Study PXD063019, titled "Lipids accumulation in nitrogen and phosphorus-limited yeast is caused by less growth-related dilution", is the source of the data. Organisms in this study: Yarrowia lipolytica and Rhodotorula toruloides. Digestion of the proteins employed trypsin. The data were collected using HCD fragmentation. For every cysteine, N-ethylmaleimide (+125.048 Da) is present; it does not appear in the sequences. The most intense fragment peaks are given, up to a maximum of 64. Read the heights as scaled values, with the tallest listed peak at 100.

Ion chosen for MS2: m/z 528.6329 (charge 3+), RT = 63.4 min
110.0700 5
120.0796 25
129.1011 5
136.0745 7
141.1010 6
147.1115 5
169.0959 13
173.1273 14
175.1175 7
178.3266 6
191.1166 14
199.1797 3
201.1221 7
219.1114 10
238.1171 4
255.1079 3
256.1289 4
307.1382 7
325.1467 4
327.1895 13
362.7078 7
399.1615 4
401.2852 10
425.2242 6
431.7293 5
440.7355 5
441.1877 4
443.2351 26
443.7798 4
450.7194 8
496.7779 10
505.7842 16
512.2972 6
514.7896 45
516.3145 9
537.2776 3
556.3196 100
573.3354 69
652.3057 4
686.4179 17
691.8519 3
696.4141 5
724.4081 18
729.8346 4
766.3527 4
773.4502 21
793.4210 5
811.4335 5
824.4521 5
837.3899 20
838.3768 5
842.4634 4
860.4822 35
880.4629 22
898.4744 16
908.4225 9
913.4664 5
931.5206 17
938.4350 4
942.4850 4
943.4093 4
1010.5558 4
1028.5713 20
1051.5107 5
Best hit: RGAGTIPASSLGDILR (confidence 99%)
Modifications: none; Chemical formula: C67H118N22O22; Explained intensity: 71%; Precursor neutral mass: 1582.877 Da
Fragment assignments: 175.1175: y1 +R | 401.2852: y3 +IL | 516.3145: y4 +D | 573.3354: y5 +G | 686.4179: y6 +L | 773.4502: y7 +S | 860.4822: y8 +S | 931.5206: y9 +A | 1028.5713: y10 +P | 514.7896: y10++ | 443.2351: b5 | 556.3196: b6 +I | 327.1895: b7++ +P | 724.4081: b8 +A | 362.7078: b8++ | 811.4335: b9 +S | 898.4744: b10 +S | 842.4634: y8-H2O | 1010.5558: y10-H2O | 505.7842: y10-H2O++ | 425.2242: b5-H2O | 880.4629: b10-H2O | 440.7355: b10-H2O++ | 696.4141: a8 | 141.1010: PA-CO internal | 169.0959: PA internal | 173.1273: SL-CO internal | 201.1221: SL internal | 238.1171: PAS-H2O internal | 256.1289: PAS internal